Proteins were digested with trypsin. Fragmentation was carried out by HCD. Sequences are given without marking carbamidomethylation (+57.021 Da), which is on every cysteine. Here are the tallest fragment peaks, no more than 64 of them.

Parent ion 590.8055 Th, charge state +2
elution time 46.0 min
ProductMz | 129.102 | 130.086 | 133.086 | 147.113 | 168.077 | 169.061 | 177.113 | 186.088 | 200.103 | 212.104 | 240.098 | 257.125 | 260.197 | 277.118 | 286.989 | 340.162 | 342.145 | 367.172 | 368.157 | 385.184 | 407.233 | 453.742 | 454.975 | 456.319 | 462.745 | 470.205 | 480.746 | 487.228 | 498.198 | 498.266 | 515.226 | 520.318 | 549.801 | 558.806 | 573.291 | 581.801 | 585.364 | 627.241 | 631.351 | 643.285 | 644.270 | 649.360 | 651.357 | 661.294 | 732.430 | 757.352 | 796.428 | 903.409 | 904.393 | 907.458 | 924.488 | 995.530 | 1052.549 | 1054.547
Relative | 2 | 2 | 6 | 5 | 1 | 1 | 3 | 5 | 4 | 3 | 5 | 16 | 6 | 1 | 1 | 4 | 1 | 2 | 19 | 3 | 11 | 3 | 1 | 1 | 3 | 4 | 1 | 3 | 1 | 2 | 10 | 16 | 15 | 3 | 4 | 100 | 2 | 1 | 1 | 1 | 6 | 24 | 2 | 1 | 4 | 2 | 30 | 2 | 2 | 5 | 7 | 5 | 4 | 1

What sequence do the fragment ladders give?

Converting the precursor at m/z 590.8055 (2+) to neutral mass gives 1179.596 Da.

Beginning at water plus a proton (19.018), read the y ions from the C-terminus:
y1 147.113: +128.095 = K
y2 260.197: +113.084 = L/I
y3 407.233: +147.036 = M(+15.99)
y4 520.318: +113.085 = L/I
y5 649.360: +129.042 = E
y6 796.428: +147.068 = F
y7 924.488: +128.060 = Q
y8 995.530: +71.042 = A
y9 1052.549: +57.019 = G
Intact peptide (MH+) less the final y ion: 128.05 = Q

b series, reading in from the N-terminus, initial value a proton (1.007):
b2 186.088: +185.081 = possibly A + N, or G + Q (order not shown)
b3 257.125: +71.037 = A
b4 385.184: +128.059 = Q
b6 661.294: +276.110 = possibly E + F (order not shown)

Calculated mass 1179.596 Da; matched peptide QGAQFEIM[+15.9949]LK. Telling L from I takes more than these masses.

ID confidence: 99%
Identified fragments: 129.102 [y1-H2O] | 130.086 [y1-NH3] | 147.113 [y1] | 168.077 [b2-H2O] | 169.061 [b2-NH3] | 186.088 [b2] | 200.103 [int. AQ] | 240.098 [b3-NH3] | 257.125 [b3] | 260.197 [y2] | 277.118 [int. FE] | 367.172 [b4-H2O] | 368.157 [b4-NH3] | 385.184 [b4] | 407.233 [y3] | 453.742 [y7-H2O++] | 456.319 [y4-CH4SO] | 462.745 [y7++] | 498.266 [y8++] | 515.226 [b5-NH3] | 520.318 [y4] | 558.806 [precursor-CH4SO++] | 581.801 [precursor-H2O++] | 585.364 [y5-CH4SO] | 631.351 [y5-H2O] | 643.285 [b6-H2O] | 644.270 [b6-NH3] | 649.360 [y5] | 661.294 [b6] | 732.430 [y6-CH4SO] | 757.352 [b7-NH3] | 796.428 [y6] | 903.409 [b8-H2O] | 904.393 [b8-NH3] | 907.458 [y7-NH3] | 924.488 [y7] | 995.530 [y8] | 1052.549 [y9]